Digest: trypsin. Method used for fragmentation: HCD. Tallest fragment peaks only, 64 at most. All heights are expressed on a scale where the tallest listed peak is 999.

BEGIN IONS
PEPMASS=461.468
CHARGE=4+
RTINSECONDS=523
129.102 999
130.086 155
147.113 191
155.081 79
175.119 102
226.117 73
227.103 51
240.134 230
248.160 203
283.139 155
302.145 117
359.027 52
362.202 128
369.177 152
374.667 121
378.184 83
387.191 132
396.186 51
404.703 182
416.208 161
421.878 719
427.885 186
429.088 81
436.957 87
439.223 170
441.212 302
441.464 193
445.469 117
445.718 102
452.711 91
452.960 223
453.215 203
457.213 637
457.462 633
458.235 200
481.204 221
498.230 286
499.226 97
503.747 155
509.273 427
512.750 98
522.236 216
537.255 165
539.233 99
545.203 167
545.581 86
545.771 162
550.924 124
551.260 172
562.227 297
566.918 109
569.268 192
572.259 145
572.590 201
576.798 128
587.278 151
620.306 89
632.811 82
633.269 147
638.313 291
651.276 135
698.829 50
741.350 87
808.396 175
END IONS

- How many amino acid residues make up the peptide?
  Peptide length = 15 residues.

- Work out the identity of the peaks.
  y1: 147.113
y2: 248.160
y3: 362.202
y4: 509.273
y5: 638.313
y8(2+): 512.750
y9(2+): 576.798
y10(3+): 427.885
y11(2+): 698.829
y14(3+): 572.259
b5: 562.227
b9(2+): 539.233
y1-18: 129.102
y1-17: 130.086
y5-18: 620.306
y7-18(2+): 439.223
y8-18(2+): 503.747
y10-17(2+): 632.811
b3-17: 283.139
b5-64: 498.230
b5-17: 545.203
precursor-64(4+): 445.469
precursor-17(4+): 457.213
precursor-64(4+) M+1: 445.718
precursor-17(4+) M+1: 457.462
y14(3+) M+1: 572.590

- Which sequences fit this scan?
  #1 KGNM(ox)DEKEEKEFNTK: 0.99

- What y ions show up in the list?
  y1, y2, y3, y4, y5, y8, y9, y10, y11 and y14.